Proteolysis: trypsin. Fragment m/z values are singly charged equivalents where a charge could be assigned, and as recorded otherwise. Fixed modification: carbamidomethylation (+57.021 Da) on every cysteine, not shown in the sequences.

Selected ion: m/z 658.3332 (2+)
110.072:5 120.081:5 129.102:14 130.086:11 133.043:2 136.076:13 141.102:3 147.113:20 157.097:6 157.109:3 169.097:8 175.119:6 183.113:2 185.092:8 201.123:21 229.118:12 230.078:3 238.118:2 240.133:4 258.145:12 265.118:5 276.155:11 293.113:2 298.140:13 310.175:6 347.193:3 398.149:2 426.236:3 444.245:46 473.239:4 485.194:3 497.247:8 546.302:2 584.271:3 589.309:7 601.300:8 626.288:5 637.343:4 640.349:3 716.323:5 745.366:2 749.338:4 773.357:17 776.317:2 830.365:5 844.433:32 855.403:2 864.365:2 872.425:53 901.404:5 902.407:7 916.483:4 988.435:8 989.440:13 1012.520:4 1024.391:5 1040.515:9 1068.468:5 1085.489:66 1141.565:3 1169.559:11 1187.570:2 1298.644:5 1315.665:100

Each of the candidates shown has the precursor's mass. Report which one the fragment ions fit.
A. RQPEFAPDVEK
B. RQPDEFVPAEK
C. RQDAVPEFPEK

B, which is RQPDEFVPAEK. A count of matched b and y ions gives 4 for A, 10 for B and 5 for C.

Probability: 0.99
Peak labels: 120.08 (imm F), 129.10 (y1-H2O), 130.09 (y1-NH3), 147.11 (y1), 258.15 (y2-H2O), 276.16 (y2), 298.14 (int PAE), 347.19 (y3), 426.24 (y4-H2O), 444.25 (y4), 473.24 (int EFVP), 497.25 (b4), 626.29 (b5), 745.37 (a6), 773.36 (b6), 844.43 (a7), 855.40 (b7-NH3), 872.43 (b7), 1012.52 (a9), 1040.52 (b9), 1141.57 (a10), 1169.56 (b10), 1315.67 (parent)